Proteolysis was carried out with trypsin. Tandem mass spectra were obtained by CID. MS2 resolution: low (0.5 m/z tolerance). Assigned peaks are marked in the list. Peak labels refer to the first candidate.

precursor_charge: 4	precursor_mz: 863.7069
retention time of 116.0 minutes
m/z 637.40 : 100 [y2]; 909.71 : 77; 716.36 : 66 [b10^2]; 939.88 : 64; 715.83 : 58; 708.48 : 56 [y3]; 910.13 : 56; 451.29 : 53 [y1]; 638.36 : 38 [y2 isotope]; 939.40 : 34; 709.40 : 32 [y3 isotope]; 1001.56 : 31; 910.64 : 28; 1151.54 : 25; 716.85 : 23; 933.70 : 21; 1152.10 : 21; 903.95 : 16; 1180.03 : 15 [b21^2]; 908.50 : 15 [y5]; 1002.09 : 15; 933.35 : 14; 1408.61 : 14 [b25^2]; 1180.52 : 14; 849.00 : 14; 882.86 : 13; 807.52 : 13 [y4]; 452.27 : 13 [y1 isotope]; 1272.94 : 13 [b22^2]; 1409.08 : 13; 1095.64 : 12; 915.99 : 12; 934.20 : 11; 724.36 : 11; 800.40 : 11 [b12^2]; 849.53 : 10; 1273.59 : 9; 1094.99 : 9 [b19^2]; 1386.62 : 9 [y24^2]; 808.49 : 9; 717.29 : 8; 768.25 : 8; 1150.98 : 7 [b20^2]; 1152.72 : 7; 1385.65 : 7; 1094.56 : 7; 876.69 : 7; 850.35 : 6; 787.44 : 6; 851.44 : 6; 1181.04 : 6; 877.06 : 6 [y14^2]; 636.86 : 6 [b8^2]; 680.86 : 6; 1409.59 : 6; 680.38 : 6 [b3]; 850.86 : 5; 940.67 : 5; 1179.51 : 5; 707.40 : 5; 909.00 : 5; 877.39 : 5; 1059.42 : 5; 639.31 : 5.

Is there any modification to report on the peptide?
Yes. Modification list: a TMTpro tag on the N-terminus and a TMTpro tag on K27.

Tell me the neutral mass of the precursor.
3450.798 Da, from (m/z − 1.00728) × 4.

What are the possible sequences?
(tmtpro)-YVLTGRYDSAPATDGSGTALGWTVAWK(tmtpro), probability 0.99

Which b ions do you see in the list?
b3, b8, b10, b12, b19, b20, b21, b22 and b25.